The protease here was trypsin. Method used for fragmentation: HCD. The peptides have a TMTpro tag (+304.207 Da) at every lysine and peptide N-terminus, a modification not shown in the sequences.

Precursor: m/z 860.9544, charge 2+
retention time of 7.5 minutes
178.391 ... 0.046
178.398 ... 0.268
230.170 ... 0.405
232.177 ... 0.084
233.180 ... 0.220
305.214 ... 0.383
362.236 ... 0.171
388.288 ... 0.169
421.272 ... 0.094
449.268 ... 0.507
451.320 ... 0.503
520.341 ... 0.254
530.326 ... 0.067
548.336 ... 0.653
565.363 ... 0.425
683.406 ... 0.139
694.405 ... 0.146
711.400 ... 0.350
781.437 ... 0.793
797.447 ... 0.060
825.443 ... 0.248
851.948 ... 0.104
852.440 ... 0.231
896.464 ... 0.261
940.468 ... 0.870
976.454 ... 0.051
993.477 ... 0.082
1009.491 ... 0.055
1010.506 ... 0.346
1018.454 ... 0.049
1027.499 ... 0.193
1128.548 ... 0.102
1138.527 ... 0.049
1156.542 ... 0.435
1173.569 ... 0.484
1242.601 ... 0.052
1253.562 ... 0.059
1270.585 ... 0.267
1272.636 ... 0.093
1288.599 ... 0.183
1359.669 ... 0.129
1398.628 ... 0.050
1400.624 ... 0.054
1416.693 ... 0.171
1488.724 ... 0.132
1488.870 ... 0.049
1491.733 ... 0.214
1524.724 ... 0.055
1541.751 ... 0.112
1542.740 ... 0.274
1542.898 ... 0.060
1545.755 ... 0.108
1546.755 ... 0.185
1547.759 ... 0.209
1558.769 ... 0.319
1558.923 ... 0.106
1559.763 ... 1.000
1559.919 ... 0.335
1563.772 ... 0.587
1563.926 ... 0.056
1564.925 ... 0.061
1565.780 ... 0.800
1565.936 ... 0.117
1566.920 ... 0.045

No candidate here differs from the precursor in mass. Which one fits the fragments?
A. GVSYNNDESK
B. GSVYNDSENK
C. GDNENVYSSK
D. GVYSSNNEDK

GSVYNDSENK, labeled B. The counts of b and y ions that match are 10 for A, 18 for B, 4 for C and 6 for D.

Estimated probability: 99%
Ion assignments:
940.468	b6
781.437	y4
548.336	b3
449.268	b2
451.320	y1
1173.569	y7
1156.542	b8
565.363	y2
305.214	tag ion
711.400	b4
1010.506	y6
1270.585	b9
896.464	y5
520.341	a3
825.443	b5
852.440	precursor-17^2+
1027.499	b7
362.236	b1
694.405	y3
683.406	a4
1359.669	y9
851.948	precursor-18^2+
1128.548	a8
421.272	a2
1272.636	y8
993.477	y6-17
530.326	b3-18
797.447	a5
1253.562	b9-17
1009.491	b7-18
1138.527	b8-18